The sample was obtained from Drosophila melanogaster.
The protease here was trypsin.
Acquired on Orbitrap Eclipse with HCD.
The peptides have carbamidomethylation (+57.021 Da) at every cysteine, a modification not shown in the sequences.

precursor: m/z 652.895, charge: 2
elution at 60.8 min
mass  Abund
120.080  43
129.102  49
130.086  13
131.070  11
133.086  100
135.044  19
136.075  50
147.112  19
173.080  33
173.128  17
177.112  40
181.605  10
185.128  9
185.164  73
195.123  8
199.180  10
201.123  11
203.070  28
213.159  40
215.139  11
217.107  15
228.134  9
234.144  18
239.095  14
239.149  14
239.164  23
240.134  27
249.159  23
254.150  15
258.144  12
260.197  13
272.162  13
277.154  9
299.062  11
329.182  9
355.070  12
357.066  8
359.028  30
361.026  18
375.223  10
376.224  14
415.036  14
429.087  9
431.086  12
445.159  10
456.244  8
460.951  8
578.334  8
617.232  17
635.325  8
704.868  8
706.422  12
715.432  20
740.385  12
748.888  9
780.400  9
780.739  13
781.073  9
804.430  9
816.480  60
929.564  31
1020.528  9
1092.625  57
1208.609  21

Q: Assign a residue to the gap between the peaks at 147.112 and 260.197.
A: The distance between the peaks is 113.085, which fits the residue mass of leucine or isoleucine (L/I), 113.084.

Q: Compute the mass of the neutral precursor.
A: The expression (m/z − 1.00728) × 2 evaluates to 1303.775 Da.

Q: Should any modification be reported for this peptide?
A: Modifications to report: none.

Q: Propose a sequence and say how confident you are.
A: LVYLTLNLDIK 99%

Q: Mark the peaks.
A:
* 147.11 = y1
* 260.20 = y2
* 375.22 = y3
* 715.43 = y6
* 816.48 = y7
* 929.56 = y8
* 1092.63 = y9
* 213.16 = b2
* 376.22 = b3
* 129.10 = y1-H2O
* 130.09 = y1-NH3
* 185.16 = a2
* 329.18 = internal TLN
* 456.24 = internal LNLD
* 136.08 = imm Y

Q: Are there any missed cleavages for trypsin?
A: No site was missed.

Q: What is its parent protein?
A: rRNA biogenesis protein RRP5 (Rrp5, Q9VC94), residues 323 to 333.

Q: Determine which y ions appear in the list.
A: y1, y2, y3, y6, y7, y8 and y9.